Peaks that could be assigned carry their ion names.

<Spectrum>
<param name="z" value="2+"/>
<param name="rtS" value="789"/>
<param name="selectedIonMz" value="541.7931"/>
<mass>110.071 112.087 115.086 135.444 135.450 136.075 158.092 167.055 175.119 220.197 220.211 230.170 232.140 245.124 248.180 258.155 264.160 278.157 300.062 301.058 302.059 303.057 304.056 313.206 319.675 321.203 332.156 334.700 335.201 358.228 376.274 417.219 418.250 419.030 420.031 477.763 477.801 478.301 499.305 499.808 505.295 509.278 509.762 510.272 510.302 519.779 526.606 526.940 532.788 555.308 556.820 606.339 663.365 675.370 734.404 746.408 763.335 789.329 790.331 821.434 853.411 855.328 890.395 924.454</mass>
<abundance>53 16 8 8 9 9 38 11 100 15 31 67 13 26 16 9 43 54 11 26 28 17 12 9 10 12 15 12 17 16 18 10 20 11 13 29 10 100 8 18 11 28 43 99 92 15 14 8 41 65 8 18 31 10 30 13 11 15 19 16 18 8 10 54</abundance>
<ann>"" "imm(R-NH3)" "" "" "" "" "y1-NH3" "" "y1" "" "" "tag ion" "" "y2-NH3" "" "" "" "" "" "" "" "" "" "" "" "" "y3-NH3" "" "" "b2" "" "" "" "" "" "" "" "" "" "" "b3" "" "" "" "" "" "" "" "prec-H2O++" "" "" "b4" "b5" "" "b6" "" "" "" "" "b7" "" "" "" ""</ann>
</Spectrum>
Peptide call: [TMT6plex]-GAFTGASSR (confidence 0.99)
Formula: C43[13C]4H76N13[15N]O15; Monoisotopic mass: 1081.5719 Da; Precursor error: -0.2 ppm; Backbone bonds with an ion: 7 of 8; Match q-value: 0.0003; Precursor neutral mass: 1081.572 Da

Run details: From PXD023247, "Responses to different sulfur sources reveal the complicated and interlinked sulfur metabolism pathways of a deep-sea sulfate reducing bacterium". The sample was obtained from Oceanidesulfovibrio marinus. Conditions of this sample: run type: fraction series; strain: CS1; material: cells. Proteolytic enzyme: trypsin. The peptide ions were fragmented by HCD; the mass spectrometer was Q Exactive Plus.